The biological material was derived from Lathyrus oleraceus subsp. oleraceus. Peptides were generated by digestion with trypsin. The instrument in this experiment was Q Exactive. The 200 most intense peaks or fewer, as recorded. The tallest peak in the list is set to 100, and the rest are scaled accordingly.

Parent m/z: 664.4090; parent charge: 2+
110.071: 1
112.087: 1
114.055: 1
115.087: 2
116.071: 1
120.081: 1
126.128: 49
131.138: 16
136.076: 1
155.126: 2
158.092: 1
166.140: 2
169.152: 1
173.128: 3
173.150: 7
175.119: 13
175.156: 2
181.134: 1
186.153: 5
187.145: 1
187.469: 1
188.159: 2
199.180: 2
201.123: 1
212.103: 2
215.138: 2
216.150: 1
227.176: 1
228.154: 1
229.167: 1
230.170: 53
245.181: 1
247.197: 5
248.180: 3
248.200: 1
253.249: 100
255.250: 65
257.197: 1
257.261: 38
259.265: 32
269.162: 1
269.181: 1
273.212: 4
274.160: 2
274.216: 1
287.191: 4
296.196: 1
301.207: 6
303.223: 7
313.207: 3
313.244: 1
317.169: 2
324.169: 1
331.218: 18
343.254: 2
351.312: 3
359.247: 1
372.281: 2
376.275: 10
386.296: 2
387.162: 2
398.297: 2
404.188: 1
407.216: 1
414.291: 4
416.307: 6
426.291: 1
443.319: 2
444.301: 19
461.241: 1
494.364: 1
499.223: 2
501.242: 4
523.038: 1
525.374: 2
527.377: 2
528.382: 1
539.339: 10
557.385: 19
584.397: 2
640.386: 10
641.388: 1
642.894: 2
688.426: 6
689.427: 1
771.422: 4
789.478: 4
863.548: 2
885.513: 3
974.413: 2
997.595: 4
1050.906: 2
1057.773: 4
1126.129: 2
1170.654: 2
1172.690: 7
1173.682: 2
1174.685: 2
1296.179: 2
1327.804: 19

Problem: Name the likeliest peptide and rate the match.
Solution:
  [+229.1629]-TILMTYK[+229.1629]	99%

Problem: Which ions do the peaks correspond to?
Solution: y1 = 376.275, y2 = 539.339, y3 = 640.386, y4 = 771.422, y6 = 997.595, b1 = 331.218, b2 = 444.301, b3 = 557.385, b4 = 688.426, b5 = 789.478, y1-NH3 = 359.247, b2-H2O = 426.291, a1 = 303.223, a2 = 416.307, p = 1327.804, immonium Y = 136.076, intact tag = 230.170, reporter = 126.128, reporter = 131.138, y3 iso1 = 641.388, b4 iso1 = 689.427

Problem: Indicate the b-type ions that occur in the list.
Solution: b1, b2, b3, b4 and b5.

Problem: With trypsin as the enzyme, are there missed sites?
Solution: Zero.

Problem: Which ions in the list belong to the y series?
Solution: y1, y2, y3, y4 and y6.